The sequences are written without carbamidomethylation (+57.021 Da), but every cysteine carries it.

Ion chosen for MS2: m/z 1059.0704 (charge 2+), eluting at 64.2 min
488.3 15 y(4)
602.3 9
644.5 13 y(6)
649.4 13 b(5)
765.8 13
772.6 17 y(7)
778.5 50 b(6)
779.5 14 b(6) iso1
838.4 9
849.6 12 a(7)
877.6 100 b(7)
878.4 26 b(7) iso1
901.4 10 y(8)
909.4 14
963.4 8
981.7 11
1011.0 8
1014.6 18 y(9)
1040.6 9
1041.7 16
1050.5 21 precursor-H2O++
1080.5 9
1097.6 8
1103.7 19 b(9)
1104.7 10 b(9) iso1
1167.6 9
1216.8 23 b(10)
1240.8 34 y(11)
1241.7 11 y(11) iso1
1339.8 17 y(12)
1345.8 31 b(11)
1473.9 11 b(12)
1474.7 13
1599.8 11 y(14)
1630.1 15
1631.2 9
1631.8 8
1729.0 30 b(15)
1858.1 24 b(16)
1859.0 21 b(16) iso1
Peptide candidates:
* RLFTMEVPEIEQGVVEIK | 99%
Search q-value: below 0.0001
From protein: Transcription termination/antitermination protein NusA (nusA, U1F928)
Stretches of unproven order: R1-T4, P8-E9, G13-V14, I17-K18

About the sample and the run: Sample: Cutibacterium granulosum DSM 20700. The sample was digested using trypsin. Recorded with CID fragmentation (instrument: Orbitrap Fusion Lumos). Fragments were measured at unit resolution, so match them within 0.5 m/z.